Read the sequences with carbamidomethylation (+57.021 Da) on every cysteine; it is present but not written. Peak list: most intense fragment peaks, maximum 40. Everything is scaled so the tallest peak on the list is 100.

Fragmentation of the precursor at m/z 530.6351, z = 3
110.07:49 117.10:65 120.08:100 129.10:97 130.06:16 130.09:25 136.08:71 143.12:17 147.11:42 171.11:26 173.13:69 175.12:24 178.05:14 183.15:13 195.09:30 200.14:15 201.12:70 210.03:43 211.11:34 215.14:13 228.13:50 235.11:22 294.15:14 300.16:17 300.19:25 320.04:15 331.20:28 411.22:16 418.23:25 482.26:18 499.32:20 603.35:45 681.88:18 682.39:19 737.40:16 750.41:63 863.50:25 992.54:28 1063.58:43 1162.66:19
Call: VQSIVAEIFGKSPSK, 0.99
PTMs: none
Calculated monoisotopic mass: 1588.8825 Da
Cleavages seen: 10 of 14
Residues the ladder does not order: V1-Q2, S3-I4, G10-K11, P13-S14
Marked peaks:
120.08  imm(F)
129.10  y1-H2O
130.09  y1-NH3
143.12  internal-VA-CO
147.11  y1
171.11  internal-VA
173.13  internal-SI-CO
200.14  a2
201.12  internal-SI
211.11  b2-NH3
228.13  b2
300.16  internal-VAE
300.19  internal-SIV
331.20  y3
411.22  b4-NH3
418.23  y4
603.35  y6
681.88  y13++
682.39  y13++ isotope
737.40  y14-NH3++
750.41  y7
863.50  y8
992.54  y9
1063.58  y10
1162.66  y11

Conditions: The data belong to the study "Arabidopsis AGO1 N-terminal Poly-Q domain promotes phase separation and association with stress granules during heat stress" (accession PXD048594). Sample from Arabidopsis thaliana. The sample: material: seedlings, GFP immunoprecipitate. The sample was digested using trypsin. Mass spectrometer used: Q Exactive Plus.